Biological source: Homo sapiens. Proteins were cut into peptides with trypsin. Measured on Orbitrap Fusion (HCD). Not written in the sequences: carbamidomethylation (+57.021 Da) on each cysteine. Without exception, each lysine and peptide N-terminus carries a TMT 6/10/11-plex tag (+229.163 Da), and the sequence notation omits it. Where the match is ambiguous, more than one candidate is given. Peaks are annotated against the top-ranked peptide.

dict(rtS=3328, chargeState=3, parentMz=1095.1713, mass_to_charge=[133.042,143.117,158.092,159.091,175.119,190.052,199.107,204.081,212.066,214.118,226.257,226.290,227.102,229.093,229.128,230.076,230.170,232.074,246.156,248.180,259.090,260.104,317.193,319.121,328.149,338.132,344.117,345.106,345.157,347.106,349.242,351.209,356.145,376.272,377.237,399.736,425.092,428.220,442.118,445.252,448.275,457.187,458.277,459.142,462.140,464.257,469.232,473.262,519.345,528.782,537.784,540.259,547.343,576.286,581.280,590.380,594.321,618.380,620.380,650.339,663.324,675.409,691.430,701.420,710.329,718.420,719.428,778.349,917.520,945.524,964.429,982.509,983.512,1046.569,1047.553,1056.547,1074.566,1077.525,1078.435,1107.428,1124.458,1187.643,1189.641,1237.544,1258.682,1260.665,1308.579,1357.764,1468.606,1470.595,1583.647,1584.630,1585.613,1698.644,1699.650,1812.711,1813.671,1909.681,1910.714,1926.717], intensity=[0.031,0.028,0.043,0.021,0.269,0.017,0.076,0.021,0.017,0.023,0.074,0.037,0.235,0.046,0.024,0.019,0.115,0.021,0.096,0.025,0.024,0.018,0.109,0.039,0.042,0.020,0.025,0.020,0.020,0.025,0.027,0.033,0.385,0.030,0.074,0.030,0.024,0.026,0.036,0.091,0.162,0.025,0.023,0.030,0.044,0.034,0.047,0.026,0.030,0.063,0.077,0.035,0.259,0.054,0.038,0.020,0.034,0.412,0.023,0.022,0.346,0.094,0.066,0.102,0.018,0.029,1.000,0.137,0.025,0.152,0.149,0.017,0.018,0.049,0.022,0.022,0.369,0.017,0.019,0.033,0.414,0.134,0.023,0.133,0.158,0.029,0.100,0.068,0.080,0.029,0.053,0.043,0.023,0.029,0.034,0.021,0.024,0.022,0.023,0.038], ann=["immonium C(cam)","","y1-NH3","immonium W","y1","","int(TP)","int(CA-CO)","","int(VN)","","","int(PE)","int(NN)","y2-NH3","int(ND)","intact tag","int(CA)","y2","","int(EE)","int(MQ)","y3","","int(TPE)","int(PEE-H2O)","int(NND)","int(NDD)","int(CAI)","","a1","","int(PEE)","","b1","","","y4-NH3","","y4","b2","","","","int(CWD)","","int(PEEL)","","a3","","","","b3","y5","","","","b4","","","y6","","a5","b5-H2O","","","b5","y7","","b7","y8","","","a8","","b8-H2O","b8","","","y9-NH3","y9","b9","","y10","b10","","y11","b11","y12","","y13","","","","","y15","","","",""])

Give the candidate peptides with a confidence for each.
  FAVATPEELAVNNDDCAICWDSMQAAR | 99%

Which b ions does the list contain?
b1, b2, b3, b4, b5, b7, b8, b9, b10 and b11.

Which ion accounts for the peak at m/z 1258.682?
The ion b10 accounts for m/z 1258.682: the first 10 residues (FAVATPEELA), charge 1+.